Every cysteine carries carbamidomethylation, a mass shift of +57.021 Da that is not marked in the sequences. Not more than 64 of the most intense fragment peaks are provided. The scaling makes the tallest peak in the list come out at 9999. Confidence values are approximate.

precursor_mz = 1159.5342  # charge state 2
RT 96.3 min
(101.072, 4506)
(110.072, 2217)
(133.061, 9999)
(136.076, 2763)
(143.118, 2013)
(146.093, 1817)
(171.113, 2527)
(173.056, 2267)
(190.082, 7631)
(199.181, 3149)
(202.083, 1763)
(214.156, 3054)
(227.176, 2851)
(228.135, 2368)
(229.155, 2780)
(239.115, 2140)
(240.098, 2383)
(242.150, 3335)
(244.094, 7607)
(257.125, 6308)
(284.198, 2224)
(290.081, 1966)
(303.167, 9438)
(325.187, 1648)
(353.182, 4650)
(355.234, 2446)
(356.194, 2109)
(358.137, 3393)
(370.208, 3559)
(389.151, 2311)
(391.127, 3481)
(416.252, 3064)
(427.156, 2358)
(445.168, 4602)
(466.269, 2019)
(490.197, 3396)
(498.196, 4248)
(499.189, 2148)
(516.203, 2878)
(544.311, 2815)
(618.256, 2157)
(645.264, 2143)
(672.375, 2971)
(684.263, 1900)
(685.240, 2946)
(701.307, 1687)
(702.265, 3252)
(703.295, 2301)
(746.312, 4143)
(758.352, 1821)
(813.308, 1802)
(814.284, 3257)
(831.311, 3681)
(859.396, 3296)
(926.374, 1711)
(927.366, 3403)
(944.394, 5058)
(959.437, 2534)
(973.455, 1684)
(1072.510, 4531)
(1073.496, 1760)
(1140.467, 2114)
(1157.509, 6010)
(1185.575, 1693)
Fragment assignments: 133.061 (y1) | 303.167 (y3) | 190.082 (y2) | 244.094 (b2) | 257.125 (int. QQ) | 1157.509 (b11) | 944.394 (b9) | 445.168 (b4) | 101.072 (imm. Q) | 498.196 (b5-18) | 831.311 (b8) | 370.208 (int. QQL) | 391.127 (int. TCE) | 927.366 (b9-17) | 490.197 (int. VTCE) | 358.137 (b3) | 242.150 (int. QL) | 814.284 (b8-17) | 702.265 (b7) | 199.181 (int. LL-28) | 416.252 (y4) | 214.156 (int. QL-28) | 672.375 (y6) | 685.240 (b7-17) | 516.203 (b5) | 227.176 (int. LL) | 544.311 (y5) | 171.113 (int. LG) | 355.234 (int. QLL) | 228.135 (int. IN) | 427.156 (b4-18) | 389.151 (int. CEV) | 173.056 (y2-17) | 284.198 (int. LLG) | 356.194 (int. VQQ) | 143.118 (int. LG-28) | 290.081 (int. CE) | 684.263 (b7-18) | 813.308 (b8-18) | 202.083 (int. NS)
Proposed peptides:
#1 DQNSAGEEINVTCEVQQLLGN | firm
Mods: only the fixed ones
Calculated monoisotopic mass: 2317.0492 Da
Intensity explained: 72%
Protein match: ATP synthase subunit beta, chloroplastic (atpB, P06284)
Residues: 49-69
Organism: Marchantia polymorpha
Order not shown by the fragments: D1-Q2, G6-E7, N10-V11, T12-V15

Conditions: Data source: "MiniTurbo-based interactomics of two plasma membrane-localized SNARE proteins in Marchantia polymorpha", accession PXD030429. The sample is from Marchantia polymorpha. Protease: trypsin. Instrument: Q Exactive; fragmentation: HCD.